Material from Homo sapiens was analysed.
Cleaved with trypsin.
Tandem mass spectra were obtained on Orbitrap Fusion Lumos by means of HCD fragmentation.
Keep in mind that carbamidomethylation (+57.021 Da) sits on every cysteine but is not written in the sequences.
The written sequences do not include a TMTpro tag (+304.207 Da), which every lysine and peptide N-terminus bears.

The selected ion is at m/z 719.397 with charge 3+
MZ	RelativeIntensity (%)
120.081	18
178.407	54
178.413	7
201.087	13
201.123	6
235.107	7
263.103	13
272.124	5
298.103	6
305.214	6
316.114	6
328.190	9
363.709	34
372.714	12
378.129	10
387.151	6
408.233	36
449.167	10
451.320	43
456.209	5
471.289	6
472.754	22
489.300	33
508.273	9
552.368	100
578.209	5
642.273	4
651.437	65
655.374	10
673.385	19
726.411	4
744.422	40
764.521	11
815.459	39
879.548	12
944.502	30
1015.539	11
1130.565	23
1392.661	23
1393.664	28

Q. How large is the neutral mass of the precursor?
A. First m/z − 1.00728, then × 3: 2155.169 Da.

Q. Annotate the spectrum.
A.
451.320	y1
552.368	y2
651.437	y3
764.521	y4
879.548	y5
489.300	b2
673.385	b4
744.422	b5
815.459	b6
944.502	b7
1015.539	b8
1130.565	b9
1392.661	b11
471.289	b2-H2O
655.374	b4-H2O
726.411	b5-H2O
201.087	internal AE
201.123	internal VT
235.107	internal DF-CO
263.103	internal DF
272.124	internal SPS
298.103	internal EAD-H2O
316.114	internal EAD
378.129	internal DFD
387.151	internal AEAD
449.167	internal ADFD
456.209	internal PSAAE
120.081	imm F
305.214	intact tag
1393.664	b11 isotope

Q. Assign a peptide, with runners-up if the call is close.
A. PSPSAAEADFDIVTK
Confidence: near certain
Alternative assignments: none close